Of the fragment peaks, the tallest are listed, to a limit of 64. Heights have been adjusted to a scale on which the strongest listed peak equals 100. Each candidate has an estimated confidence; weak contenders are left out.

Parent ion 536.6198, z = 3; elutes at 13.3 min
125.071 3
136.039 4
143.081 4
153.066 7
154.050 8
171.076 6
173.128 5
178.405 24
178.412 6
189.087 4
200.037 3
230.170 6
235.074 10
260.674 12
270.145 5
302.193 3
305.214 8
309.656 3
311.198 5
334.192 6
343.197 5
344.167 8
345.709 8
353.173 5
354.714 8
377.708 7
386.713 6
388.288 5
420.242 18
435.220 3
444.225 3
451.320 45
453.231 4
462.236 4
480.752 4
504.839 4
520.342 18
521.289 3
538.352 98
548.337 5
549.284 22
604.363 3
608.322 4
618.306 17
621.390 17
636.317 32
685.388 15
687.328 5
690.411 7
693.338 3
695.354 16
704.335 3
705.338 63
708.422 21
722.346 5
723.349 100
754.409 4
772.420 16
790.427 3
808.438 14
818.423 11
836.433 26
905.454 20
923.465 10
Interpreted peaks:
- 451.320: y1
- 538.352: y2
- 685.388: y3
- 343.197: y3 2+
- 772.420: y4
- 386.713: y4 2+
- 420.242: b1
- 549.284: b2
- 636.317: b3
- 723.349: b4
- 836.433: b5
- 923.465: b6
- 520.342: y2-H2O
- 260.674: y2-H2O 2+
- 621.390: y3-CH4SO
- 311.198: y3-CH4SO 2+
- 334.192: y3-H2O 2+
- 708.422: y4-CH4SO
- 754.409: y4-H2O
- 354.714: y4-CH4SO 2+
- 377.708: y4-H2O 2+
- 618.306: b3-H2O
- 705.338: b4-H2O
- 818.423: b5-H2O
- 905.454: b6-H2O
- 521.289: a2
- 608.322: a3
- 695.354: a4
- 808.438: a5
- 235.074: int SM(ox)
- 305.214: tag ion
Proposed peptides: {"(tmtpro)-DESSLSM(ox)SK(tmtpro)": "99%"}
Molecular formula: C54[13C]14H116N12[15N]4O25S
Bond coverage: 8 of 8
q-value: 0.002
Species: Homo sapiens
Neutral mass: 1606.838 Da

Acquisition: The sample was taken from Homo sapiens. The sample was digested using trypsin. MS instrument: Orbitrap Fusion Lumos | fragmentation: HCD.